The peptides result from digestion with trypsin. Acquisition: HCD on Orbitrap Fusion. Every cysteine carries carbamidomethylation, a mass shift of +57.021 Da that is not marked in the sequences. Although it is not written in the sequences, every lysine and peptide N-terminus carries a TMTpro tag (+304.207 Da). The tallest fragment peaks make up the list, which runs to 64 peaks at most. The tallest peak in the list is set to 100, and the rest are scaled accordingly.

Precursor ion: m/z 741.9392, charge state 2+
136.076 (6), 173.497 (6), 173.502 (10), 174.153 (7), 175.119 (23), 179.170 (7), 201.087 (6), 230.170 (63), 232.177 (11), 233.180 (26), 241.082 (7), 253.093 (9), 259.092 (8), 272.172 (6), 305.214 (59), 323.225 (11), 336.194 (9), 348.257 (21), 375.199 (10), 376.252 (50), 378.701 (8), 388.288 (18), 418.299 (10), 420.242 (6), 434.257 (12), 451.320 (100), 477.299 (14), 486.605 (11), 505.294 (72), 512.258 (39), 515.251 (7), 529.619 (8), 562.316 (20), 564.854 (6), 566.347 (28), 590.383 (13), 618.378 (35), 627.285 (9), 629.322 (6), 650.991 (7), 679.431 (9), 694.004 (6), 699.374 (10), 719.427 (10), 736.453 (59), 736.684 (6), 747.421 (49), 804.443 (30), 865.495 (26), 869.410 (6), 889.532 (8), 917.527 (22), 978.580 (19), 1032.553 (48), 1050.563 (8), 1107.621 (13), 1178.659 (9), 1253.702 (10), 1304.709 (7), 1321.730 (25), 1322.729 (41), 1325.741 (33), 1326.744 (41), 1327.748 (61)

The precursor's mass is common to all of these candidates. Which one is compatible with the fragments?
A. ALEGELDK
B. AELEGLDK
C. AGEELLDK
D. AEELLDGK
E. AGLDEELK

Final answer: B, AELEGLDK. A count of matched b and y ions gives 10 for A, 14 for B, 9 for C, 8 for D and 4 for E.

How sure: 99%
Ion assignments:
  305.214 cleaved tag
  348.257 a1
  376.252 b1
  451.320 y1
  477.299 a2
  505.294 b2
  566.347 y2
  590.383 a3
  618.378 b3
  679.431 y3
  719.427 y4-17
  736.453 y4
  747.421 b4
  804.443 b5
  865.495 y5
  889.532 a6
  917.527 b6
  978.580 y6
  1032.553 b7
  1107.621 y7